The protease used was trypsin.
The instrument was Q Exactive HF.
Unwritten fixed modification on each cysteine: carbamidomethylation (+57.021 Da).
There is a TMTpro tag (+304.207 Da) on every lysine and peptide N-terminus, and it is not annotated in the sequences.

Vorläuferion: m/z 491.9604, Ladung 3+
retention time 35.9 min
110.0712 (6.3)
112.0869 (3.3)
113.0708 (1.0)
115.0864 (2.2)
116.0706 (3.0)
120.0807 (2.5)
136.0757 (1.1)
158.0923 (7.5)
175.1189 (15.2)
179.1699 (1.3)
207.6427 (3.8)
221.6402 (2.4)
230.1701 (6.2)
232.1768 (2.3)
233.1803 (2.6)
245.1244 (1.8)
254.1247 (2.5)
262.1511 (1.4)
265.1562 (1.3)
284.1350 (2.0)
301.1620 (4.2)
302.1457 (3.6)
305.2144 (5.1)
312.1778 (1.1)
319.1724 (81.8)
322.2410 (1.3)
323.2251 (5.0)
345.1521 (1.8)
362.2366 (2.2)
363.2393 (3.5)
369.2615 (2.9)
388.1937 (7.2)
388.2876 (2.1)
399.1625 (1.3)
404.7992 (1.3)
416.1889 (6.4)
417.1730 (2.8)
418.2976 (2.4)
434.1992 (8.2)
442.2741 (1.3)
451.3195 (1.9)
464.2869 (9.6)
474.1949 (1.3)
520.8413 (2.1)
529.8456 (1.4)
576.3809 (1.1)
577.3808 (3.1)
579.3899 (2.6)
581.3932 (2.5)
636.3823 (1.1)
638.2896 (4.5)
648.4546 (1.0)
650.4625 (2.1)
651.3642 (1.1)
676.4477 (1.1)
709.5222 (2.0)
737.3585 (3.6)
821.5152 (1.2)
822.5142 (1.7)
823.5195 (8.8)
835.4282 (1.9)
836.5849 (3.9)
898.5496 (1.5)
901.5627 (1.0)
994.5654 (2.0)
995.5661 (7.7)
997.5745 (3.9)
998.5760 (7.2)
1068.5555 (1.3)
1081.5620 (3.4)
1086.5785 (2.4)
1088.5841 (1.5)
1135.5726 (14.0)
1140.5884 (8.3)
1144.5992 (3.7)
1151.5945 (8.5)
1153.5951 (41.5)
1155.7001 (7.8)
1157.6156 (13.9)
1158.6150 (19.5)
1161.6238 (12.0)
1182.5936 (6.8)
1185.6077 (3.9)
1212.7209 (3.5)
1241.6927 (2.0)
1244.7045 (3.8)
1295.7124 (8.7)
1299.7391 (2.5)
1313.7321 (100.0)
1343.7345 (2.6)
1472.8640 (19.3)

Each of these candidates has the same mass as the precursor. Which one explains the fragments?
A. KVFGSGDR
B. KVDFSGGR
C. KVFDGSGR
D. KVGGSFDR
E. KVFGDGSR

KVFGDGSR (E).

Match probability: 0.99
Annotated peaks: [(112.0869, "immonium R-NH3"), (120.0807, "immonium F"), (158.0923, "y1-NH3"), (175.1189, "y1"), (245.1244, "y2-NH3"), (262.1511, "y2"), (301.1620, "y3-H2O"), (302.1457, "y3-NH3"), (305.2144, "cleaved tag"), (319.1724, "y3"), (369.2615, "b1^2"), (416.1889, "y4-H2O"), (417.1730, "y4-NH3"), (434.1992, "y4"), (474.1949, "y5-NH3"), (520.8413, "b4^2"), (638.2896, "y6"), (709.5222, "a1"), (737.3585, "y7"), (836.5849, "b2"), (1155.7001, "b5"), (1212.7209, "b6")]